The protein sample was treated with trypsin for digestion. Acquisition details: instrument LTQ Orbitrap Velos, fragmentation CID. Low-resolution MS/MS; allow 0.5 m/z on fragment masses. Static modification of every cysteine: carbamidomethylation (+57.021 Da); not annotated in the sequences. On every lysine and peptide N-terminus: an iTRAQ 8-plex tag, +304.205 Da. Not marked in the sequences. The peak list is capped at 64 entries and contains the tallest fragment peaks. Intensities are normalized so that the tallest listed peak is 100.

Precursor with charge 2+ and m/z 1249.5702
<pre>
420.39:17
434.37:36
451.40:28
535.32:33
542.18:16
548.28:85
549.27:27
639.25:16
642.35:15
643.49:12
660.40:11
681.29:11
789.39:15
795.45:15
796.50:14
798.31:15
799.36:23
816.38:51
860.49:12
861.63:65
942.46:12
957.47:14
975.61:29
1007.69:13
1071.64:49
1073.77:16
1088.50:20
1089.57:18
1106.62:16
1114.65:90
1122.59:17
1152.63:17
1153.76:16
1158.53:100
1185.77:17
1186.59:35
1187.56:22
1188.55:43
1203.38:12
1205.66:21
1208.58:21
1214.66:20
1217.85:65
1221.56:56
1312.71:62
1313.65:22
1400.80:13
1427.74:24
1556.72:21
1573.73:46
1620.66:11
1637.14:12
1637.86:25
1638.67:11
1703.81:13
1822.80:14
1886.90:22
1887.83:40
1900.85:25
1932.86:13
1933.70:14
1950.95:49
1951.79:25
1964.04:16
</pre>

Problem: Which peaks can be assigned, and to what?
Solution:
y1 +K	451.40
y2 +P	548.28
y5 +PSE	861.63
y8 +GSM(ox)	1152.63
y9 +C	1312.71
y10 +D	1427.74
y11 +E	1556.72
y12 +F	1703.81
y14 +M(ox)I	1964.04
b1 +D	420.39
b2 +D	535.32
b4 +M(ox)I	795.45
b5 +F	942.46
b6 +E	1071.64
b7 +D	1186.59
b11	1637.86
b14 +PSE	1950.95
y1-NH3	434.37
y3-NH3	660.40
b14-H2O	1932.86
a7	1158.53
y2 isotope	549.27
b7 isotope	1187.56
y9 isotope	1313.65
b11 isotope	1638.67
b14-H2O isotope	1933.70
b14 isotope	1951.79

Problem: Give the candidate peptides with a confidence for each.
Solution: DDM(ox)IFEDCGSM(ox)PSEPK [high]

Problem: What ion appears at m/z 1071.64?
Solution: The ion b6 gives the peak at m/z 1071.64; it corresponds to the first 6 residues (DDMIFE), charge 1+.

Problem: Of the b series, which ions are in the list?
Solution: b1, b2, b4, b5, b6, b7, b11 and b14.

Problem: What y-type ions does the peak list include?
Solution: y1, y2, y5, y8, y9, y10, y11, y12 and y14.